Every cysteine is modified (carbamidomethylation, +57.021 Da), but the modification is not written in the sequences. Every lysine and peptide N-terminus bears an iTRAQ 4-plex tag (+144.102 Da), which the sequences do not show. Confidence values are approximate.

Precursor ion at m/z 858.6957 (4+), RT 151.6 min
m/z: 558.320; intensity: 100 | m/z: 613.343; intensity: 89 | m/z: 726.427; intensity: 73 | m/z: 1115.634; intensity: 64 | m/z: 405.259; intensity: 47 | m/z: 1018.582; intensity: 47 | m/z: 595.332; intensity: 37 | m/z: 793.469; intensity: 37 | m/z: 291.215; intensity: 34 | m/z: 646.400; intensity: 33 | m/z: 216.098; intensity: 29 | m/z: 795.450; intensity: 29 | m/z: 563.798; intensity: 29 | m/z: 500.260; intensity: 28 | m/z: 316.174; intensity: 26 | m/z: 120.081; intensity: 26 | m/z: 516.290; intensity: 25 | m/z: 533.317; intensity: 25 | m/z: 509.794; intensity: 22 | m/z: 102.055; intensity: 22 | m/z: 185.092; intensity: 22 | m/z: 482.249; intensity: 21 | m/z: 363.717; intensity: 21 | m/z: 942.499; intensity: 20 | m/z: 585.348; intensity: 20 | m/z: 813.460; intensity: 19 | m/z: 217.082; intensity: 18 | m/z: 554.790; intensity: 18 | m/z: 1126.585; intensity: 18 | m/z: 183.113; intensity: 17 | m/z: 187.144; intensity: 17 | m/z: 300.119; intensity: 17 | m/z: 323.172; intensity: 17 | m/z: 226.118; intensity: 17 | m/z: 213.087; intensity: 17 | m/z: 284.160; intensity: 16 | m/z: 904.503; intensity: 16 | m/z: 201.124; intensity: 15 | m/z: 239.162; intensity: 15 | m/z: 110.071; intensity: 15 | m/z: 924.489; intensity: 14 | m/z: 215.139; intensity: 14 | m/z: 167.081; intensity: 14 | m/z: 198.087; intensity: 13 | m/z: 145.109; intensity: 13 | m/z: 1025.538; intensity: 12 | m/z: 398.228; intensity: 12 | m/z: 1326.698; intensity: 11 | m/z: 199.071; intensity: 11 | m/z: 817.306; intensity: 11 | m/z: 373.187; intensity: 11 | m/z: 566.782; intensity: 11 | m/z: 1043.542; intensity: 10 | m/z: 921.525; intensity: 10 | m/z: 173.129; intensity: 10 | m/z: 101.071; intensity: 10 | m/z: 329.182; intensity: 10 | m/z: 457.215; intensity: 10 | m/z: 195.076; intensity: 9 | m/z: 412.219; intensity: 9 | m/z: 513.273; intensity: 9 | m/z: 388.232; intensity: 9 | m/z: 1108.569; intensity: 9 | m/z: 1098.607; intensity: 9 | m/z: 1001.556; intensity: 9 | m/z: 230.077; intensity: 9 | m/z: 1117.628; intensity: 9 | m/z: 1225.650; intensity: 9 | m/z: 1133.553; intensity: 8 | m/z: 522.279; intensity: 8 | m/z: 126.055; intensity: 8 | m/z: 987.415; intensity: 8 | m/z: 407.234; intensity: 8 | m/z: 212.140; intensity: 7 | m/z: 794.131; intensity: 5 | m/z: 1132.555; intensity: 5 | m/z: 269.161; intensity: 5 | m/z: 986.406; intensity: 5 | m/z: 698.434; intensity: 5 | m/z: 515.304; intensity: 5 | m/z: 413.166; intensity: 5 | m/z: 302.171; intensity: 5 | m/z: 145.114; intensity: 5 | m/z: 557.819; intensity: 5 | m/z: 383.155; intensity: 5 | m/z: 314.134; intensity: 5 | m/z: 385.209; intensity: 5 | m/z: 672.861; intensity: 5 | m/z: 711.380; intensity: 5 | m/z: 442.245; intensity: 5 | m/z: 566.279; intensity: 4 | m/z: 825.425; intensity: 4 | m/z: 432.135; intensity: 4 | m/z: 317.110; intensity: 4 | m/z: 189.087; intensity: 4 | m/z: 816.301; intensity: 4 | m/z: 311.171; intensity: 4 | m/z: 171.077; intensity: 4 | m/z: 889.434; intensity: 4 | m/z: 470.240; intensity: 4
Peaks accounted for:
* 291.215 = y1
* 405.259 = y2
* 533.317 = y3
* 646.400 = y4
* 793.469 = y5
* 921.525 = y6
* 1018.582 = y7
* 509.794 = y7++
* 1115.634 = y8
* 558.320 = y8++
* 672.861 = y10++
* 316.174 = b2
* 500.260 = b4
* 613.343 = b5
* 726.427 = b6
* 813.460 = b7
* 942.499 = b8
* 1043.542 = b9
* 388.232 = y2-NH3
* 515.304 = y3-H2O
* 516.290 = y3-NH3
* 904.503 = y6-NH3
* 1001.556 = y7-NH3
* 1098.607 = y8-NH3
* 482.249 = b4-H2O
* 595.332 = b5-H2O
* 795.450 = b7-H2O
* 924.489 = b8-H2O
* 1025.538 = b9-H2O
* 1126.585 = b10-H2O
* 1225.650 = b11-H2O
* 1326.698 = b12-H2O
* 585.348 = a5
* 698.434 = a6
* 167.081 = int(PS-H2O)
* 173.129 = int(SL-CO)
* 183.113 = int(SL-H2O)
* 185.092 = int(PS)
* 187.144 = int(TI-CO)
* 189.087 = int(SE-CO)
* 198.087 = int(NT-H2O)
* 199.071 = int(SE-H2O)
* 201.124 = int(SL)
* 215.139 = int(TI)
* 216.098 = int(NT)
* 217.082 = int(SE)
* 226.118 = int(PQ)
* 230.077 = int(ND)
* 284.160 = int(TTV-H2O)
* 302.171 = int(TTV)
* 311.171 = int(TIN-H2O)
* 317.110 = int(DSN)
* 323.172 = int(PPQ)
* 329.182 = int(TIN)
* 373.187 = int(PQF)
* 412.219 = int(NPSL)
* 432.135 = int(DSND)
* 470.240 = int(PPQF)
* 711.380 = int(PPQFLQ)
* 101.071 = imm Q
* 102.055 = imm E
* 120.081 = imm F
* 145.109 = tag ion
Interpretation: GNPSLLSETTVTINTVDSNDNPPQFLQNK 0.99
Calculated monoisotopic mass: 3430.7460 Da
Error: +2.2 ppm
Source protein: Protocadherin Fat 4 (Fat4, Q2PZL6)
Location: 2961-2989
Protein's organism: Mus musculus
Neutral mass: 3430.754 Da
Stretches of unproven order: G1-N2, P3-S4, T10-N19, D20-N21

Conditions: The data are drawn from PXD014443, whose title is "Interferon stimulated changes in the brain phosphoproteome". Sample: Mus musculus. The study asks how type I interferon (IFN-α) changes protein phosphorylation in the brain. Primary mouse microglia and astrocytes were treated with IFN-α for 0, 5, 15 and 30 min, and cerebella of transgenic GIFN39 mice with brain-targeted IFN-α production were compared with wild-type mice. Conditions were multiplexed with isobaric labels, and peptides were split into phospho-enriched and non-phosphorylated populations with HILIC fractionation. Proteins were digested with trypsin. For these measurements the instrument was Q Exactive.